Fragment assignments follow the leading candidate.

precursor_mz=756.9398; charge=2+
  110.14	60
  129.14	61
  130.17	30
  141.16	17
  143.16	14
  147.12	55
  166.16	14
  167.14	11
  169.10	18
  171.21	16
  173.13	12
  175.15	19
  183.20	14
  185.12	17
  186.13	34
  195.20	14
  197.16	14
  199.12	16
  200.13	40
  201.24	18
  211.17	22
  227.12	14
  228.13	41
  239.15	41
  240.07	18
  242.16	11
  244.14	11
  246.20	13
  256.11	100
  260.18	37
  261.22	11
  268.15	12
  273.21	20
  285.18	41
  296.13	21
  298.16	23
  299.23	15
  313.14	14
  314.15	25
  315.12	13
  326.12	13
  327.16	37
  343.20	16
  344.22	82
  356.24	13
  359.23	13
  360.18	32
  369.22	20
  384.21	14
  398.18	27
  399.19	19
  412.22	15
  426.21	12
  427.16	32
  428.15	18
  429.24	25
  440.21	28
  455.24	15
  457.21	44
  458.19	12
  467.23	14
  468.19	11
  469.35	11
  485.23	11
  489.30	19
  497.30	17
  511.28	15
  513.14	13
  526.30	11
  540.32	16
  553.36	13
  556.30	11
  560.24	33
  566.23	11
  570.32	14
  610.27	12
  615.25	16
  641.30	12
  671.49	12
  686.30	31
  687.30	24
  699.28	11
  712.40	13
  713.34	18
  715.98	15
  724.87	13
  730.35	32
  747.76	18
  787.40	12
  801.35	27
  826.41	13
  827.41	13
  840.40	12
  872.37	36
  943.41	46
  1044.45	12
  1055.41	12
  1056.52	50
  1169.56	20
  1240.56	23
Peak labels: 147.12 y1, 228.13 y2-H2O, 246.20 y2, 256.11 b2-NH3, 273.21 b2, 326.12 b3-H2O, 327.16 b3-NH3, 344.22 b3, 360.18 y3, 429.24 a4, 440.21 b4-NH3, 457.21 b4, 458.19 b4 iso1, 489.30 y4, 553.36 b5-NH3, 560.24 y5, 570.32 b5, 641.30 b6, 712.40 b7, 713.34 y7-NH3 or y14²⁺, 730.35 y7, 801.35 y8, 840.40 b9, 872.37 y9, 943.41 y10, 1056.52 y11, 1169.56 y12, 1240.56 y13
Best match: SK[+57.0215]AILAAAGIAENVK
Match confidence: medium
Other candidates: [+57.0215]-SKAILAAAGIAENVK (very low)
The fragments leave the site open.

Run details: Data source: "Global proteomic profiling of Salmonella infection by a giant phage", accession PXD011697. The sample was obtained from Salmonella phage SPN3US. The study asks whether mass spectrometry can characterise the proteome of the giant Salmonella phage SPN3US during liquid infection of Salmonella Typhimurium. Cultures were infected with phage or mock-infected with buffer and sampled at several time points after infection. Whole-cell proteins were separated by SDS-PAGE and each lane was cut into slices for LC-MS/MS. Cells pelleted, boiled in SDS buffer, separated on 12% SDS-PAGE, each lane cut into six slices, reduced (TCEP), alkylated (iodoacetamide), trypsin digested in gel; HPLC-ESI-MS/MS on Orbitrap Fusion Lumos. The sample: material: cells; medium: M9CA medium with glucose. The proteins were cleaved with trypsin. Measurements were performed with Orbitrap Fusion Lumos as the instrument. The fragment scans are low resolution (about ±0.5 m/z).